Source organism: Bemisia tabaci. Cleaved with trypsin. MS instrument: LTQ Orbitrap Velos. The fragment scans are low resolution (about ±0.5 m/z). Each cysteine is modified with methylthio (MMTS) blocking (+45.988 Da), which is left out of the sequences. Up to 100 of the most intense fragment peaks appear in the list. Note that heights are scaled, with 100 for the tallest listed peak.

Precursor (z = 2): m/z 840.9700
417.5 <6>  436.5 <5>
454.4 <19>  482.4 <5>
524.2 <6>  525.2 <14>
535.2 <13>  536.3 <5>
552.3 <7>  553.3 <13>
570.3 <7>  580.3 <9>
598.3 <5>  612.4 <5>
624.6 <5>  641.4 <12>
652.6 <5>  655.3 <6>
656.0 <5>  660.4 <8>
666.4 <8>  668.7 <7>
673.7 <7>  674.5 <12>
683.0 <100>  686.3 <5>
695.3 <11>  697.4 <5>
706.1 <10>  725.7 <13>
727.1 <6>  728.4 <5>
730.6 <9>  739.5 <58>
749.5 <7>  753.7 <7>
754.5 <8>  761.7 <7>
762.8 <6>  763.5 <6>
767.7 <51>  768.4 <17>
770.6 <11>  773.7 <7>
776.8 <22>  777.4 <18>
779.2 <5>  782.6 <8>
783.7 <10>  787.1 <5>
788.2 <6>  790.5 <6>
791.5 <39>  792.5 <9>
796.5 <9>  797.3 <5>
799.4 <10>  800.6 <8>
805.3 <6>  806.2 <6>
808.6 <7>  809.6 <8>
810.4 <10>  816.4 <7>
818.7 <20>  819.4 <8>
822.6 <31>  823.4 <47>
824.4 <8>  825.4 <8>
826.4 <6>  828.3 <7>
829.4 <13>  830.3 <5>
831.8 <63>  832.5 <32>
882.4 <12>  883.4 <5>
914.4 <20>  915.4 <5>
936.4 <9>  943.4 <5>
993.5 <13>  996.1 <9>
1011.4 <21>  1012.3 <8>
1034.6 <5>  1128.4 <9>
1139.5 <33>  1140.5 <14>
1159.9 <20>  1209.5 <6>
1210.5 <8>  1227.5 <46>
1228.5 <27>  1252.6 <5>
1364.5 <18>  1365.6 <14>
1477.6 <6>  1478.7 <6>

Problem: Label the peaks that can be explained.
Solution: y4 at 454.4, y5 at 553.3, y6 at 666.4, y8 at 882.4, y9 at 1011.4, y10 at 1139.5, y10++ at 570.3, y11 at 1252.6, y12++ at 655.3, y13++ at 706.1, y15++ at 791.5, b8 at 799.4, b9 at 914.4, b11 at 1128.4, b12 at 1227.5, b13 at 1364.5, b13++ at 683.0, b14 at 1477.6, b14++ at 739.5, y5-H2O at 535.2, y9-H2O at 993.5, b6-H2O at 524.2, b6-NH3 at 525.2, b12-H2O at 1209.5, b12-NH3 at 1210.5, b15++ or y7 at 767.7, prec-H2O++ at 831.8, y8 iso1 at 883.4, b9 iso1 at 915.4, y9 iso1 at 1012.3, y10 iso1 at 1140.5, b12 iso1 at 1228.5, b13 iso1 at 1365.6, b14 iso1 at 1478.7

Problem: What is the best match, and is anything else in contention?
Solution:
#1 VGNTGIKEDTLVHIGK (99%)

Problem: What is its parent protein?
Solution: 2-oxoglutarate dehydrogenase complex component E1 (BEMITA_LOCUS5149, A0A9P0F2D5), residues 612 to 627.

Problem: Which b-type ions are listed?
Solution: b8, b9, b11, b12, b13 and b14.

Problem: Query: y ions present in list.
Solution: y4, y5, y6, y8, y9, y10, y11, y12, y13 and y15.

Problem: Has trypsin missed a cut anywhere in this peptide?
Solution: Uncut after K7; total 1.